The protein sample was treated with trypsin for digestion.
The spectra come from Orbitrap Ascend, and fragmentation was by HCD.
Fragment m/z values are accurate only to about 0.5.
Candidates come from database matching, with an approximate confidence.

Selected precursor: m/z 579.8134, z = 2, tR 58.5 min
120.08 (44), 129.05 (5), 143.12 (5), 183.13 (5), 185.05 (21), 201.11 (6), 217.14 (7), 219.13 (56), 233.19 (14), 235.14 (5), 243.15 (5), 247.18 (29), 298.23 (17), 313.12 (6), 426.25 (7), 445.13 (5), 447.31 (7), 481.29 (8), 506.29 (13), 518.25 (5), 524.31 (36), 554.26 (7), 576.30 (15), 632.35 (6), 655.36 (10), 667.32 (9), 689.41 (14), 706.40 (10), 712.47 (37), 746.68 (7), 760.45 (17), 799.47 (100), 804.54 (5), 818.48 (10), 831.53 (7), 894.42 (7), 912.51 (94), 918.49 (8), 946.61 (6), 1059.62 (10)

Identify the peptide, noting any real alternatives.
VFLSGMPELR(+10)
Estimated confidence: secure

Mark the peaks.
  120.08 imm(F)
  185.05 y1
  219.13 a2
  247.18 b2
  298.23 y2
  447.31 b4
  506.29 y4-H2O
  524.31 y4
  655.36 y5
  712.47 y6
  799.47 y7
  894.42 y8-H2O
  912.51 y8
  946.61 a9
  1059.62 y9

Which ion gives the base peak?
The ion y7 accounts for m/z 799.47: the last 7 residues (SGMPELR), charge 1+.

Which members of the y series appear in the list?
y1, y2, y4, y5, y6, y7, y8 and y9.

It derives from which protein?
AP-1 complex subunit mu-2 (AP1M2, Q9Y6Q5), residues 202 to 211; the same sequence is also encoded elsewhere (other genes: 1).